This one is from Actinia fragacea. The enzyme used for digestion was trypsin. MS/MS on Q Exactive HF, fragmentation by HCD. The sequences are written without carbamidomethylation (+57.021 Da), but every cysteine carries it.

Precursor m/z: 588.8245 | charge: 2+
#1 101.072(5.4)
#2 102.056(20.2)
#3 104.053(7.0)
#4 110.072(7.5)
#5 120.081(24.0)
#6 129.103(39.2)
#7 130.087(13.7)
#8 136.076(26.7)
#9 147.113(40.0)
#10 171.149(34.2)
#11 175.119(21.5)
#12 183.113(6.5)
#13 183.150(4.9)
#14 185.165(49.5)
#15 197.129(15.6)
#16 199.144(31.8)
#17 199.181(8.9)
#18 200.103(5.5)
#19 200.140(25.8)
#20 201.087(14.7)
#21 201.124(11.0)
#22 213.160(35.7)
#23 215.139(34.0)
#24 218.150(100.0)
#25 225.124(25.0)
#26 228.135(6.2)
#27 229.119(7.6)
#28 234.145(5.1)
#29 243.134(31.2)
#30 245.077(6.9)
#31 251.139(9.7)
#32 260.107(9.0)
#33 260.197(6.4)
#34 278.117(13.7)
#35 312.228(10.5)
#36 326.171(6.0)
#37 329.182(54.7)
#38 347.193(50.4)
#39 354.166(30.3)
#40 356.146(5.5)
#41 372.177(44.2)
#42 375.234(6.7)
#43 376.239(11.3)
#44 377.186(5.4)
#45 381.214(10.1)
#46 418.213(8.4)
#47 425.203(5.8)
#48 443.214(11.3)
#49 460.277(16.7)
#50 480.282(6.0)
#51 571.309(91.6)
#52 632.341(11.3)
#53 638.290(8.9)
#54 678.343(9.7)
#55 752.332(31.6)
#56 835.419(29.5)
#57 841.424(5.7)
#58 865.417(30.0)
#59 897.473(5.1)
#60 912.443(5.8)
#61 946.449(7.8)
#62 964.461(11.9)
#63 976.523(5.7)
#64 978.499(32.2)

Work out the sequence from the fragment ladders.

The 2+ precursor at m/z 588.8245 corresponds to a neutral mass of 1175.634 Da.

We read the y series from the C-terminus, starting from water plus a proton (19.018):
y1 175.119: +156.101 = R
y? 638.290: +463.171 = a gap (residues unknown)
y? 752.332: +114.042 = N
y? 865.417: +113.085 = L/I
y? 978.499: +113.082 = L/I
Spacing between the final y ion and MH+: 198.14 = perhaps V + V

Stepping through the b ions from the N-terminus, beginning from a proton (1.007):
b2 199.144: +198.137 = perhaps V + V
b3 312.228: +113.084 = L/I

Together the steps give <198.137>LLN<463.171>R, with each open stretch written as its mass. Each L may be isoleucine.

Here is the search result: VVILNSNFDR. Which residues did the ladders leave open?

- VV: calculated 198.137, observed 198.137
- SNFD: calculated 463.170, observed 463.171
The peptide's calculated mass is 1175.630 Da.

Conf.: confident, 99%
Ion assignments: {"imm. F": 120.08, "a(2)": 171.15, "y(1)": 175.12, "b(2)": 199.14, "b(3)": 312.23, "y(5)": 638.29, "y(6)": 752.33, "y(7)": 865.42, "y(8)": 978.50}